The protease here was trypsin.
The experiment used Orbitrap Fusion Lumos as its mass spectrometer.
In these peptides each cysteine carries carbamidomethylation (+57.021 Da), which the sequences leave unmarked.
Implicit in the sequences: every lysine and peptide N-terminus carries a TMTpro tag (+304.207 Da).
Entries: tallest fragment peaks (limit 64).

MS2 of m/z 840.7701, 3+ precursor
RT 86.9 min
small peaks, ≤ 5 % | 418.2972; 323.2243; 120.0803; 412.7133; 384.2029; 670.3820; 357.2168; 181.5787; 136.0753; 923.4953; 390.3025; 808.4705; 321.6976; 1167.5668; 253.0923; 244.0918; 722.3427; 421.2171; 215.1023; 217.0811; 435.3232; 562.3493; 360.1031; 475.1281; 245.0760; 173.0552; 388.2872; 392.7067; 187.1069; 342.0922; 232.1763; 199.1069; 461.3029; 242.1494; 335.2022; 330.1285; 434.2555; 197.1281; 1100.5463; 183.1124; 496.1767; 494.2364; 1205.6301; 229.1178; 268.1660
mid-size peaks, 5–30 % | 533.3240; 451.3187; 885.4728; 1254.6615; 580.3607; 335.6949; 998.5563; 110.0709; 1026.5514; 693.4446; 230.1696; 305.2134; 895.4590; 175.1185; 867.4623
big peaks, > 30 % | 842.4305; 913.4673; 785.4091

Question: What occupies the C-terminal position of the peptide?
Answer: That is lysine (K).

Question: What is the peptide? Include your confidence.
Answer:
#1 LDHDGAILDVDEDDIEK	high

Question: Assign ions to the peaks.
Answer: b5 (842.43) | b6 (913.47) | b4 (785.41) | b2 (533.32) | y1 (451.32) | a6 (885.47) | b9 (1254.66) | y2 (580.36) | b3++ (335.69) | a7 (998.56) | imm. H (110.07) | b7 (1026.55) | y3 (693.44) | intact tag (305.21) | b6-H2O (895.46) | b1 (418.30) | b5-H2O++ (412.71) | b4-H2O++ (384.20) | b3 (670.38) | y5 (923.50) | a1 (390.30) | y4 (808.47) | y7 (1167.57) | DH internal (253.09) | DGA internal (244.09) | DV internal (215.10) | DE-CO internal (217.08) | y2-H2O (562.35) | DED internal (360.10) | DEDD internal (475.13) | DE internal (245.08) | DG internal (173.06) | DV-CO internal (187.11) | DED-H2O internal (342.09) | GAI internal (242.15) | DVD internal (330.13) | LD internal (229.12)